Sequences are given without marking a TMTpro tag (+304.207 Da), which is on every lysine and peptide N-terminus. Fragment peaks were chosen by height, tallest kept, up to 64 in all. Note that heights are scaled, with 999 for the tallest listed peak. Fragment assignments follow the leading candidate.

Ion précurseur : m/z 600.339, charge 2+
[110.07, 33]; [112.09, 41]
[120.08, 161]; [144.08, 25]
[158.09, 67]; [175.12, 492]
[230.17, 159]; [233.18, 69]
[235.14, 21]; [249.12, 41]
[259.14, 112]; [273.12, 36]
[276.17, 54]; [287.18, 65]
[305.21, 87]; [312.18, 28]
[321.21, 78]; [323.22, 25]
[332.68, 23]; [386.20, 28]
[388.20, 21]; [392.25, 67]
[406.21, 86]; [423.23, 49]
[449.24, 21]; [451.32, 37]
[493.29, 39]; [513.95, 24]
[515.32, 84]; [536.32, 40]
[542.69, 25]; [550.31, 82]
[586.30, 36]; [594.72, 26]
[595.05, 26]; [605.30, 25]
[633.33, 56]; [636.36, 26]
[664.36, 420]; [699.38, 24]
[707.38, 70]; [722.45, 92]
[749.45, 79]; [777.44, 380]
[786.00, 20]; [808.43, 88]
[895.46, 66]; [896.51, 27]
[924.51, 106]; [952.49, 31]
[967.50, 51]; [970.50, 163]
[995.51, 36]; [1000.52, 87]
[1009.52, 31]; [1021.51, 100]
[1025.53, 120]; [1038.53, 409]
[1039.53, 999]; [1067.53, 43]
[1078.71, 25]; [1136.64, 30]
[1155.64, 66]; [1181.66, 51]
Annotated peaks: 175.12 is y1 | 276.17 is y2 | 423.23 is y3 | 536.32 is y4 | 707.38 is y6 | 808.43 is y7 | 392.25 is b1 | 493.29 is b2 | 550.31 is b3 | 664.36 is b4 | 777.44 is b5 | 924.51 is b6 | 158.09 is y1-NH3 | 259.14 is y2-NH3 | 406.21 is y3-NH3 | 633.33 is y5-NH3 | 636.36 is a4 | 749.45 is a5 | 896.51 is a6 | 273.12 is internal TGN | 386.20 is internal TGNL | 112.09 is immonium R-NH3 | 120.08 is immonium F | 305.21 is intact tag
ID: STGNLFTR
Chance of being right: 0.99
Intensity explained: 45%; Backbone bonds with an ion: 7 of 7; From protein: V-type proton ATPase subunit C 2 (Atp6v1c2, Q99L60); Measured neutral mass: 1198.663 Da

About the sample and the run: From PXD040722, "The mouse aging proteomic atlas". This sample is of Mus musculus origin. Experimental condition: strain: C57BL/6J; genotype: wild type; mixed in run: ages 6, 15, 24 and 30 months. Digestion of the proteins employed trypsin. Acquisition was done on Orbitrap Fusion Lumos.